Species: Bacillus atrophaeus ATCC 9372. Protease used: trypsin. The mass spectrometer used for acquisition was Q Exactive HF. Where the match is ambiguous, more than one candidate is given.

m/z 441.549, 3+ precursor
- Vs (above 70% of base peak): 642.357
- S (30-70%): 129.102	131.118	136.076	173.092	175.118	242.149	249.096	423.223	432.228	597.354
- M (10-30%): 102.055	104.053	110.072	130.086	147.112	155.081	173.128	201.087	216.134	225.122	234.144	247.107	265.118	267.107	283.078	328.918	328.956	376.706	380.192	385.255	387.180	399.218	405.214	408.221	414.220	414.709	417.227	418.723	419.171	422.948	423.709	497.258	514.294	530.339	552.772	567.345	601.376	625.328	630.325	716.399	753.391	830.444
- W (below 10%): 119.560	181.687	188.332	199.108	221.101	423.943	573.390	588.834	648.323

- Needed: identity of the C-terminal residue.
  It is arginine (R).

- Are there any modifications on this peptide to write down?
  No modification to report.

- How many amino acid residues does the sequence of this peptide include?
  11 residues.

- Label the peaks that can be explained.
  imm(E) 102.055
imm(Y) 136.076
a2 173.092
y1 175.118
b2 201.087
y8 2+ 497.258
y4 530.339
y9-H2O 2+ 552.772
y5 601.376
y6 716.399
y7 830.444

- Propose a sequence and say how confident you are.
  AEEYNDALNKR (high, 99%)

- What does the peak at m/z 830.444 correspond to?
  m/z 830.444, ion y7, the last 7 residues (NDALNKR), charge 1+.

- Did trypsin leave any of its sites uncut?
  The chain stayed uncut after K10, which makes 1.

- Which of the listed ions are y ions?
  y1, y4, y5, y6, y7 and y8.

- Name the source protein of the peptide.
  Amidohydrolase (BATR1942_20570, A0ABM5M493), residues 2 to 12.